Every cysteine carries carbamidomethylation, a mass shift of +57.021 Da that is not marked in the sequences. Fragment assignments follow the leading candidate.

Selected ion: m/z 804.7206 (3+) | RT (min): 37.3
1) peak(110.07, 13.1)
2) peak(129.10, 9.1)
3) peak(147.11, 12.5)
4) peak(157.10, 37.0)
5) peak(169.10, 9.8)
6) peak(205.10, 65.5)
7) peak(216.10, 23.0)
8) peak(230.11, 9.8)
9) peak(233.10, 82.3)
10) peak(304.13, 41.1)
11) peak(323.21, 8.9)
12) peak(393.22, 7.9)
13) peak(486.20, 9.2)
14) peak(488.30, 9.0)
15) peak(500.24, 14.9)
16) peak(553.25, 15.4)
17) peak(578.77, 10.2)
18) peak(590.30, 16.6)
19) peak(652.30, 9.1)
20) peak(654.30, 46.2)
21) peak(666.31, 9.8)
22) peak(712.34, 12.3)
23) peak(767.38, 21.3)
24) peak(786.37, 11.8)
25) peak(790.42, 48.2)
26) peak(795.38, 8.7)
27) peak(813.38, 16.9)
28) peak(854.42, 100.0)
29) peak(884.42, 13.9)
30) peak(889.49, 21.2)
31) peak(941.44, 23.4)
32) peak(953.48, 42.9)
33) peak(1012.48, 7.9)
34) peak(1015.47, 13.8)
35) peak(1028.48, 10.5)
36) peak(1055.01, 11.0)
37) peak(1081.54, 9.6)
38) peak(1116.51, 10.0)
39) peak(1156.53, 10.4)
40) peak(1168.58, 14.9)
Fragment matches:
  147.11 y1 +K
  393.22 y3 +M(+15.99)V
  553.25 y4 +C
  654.30 y5 +T
  767.38 y6 +I
  854.42 y7 +S
  953.48 y8 +V
  1081.54 y9 +Q
  1168.58 y10 +S
  1055.01 y18²⁺
  233.10 b2 +TM
  304.13 b3 +A
  884.42 b8
  1015.47 b9 +M
  1116.51 b10 +T
  666.31 b12²⁺ +QS
  129.10 y1-H2O
  590.30 y5-CH4SO
  790.42 y7-CH4SO
  889.49 y8-CH4SO
  205.10 a2
  169.10 int AP
  216.10 int QS
  230.11 int TQ
  323.21 int PPK
  712.34 int PPKEEM
Candidate sequences: {"TMAPPKEEMTQSQVSITCM(+15.99)VK": 0.99}
Calculated monoisotopic mass: 2411.1205 Da | Intensity explained: 78% | Bonds covered: 14 of 20 | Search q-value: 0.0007 | Precursor neutral mass: 2411.140 Da | Stretches of unproven order: T1-M2, P4-E8, M19-V20

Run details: The sample derives from Homo sapiens. Proteins were proteolysed with trypsin. Data were collected with HCD fragmentation on Q Exactive.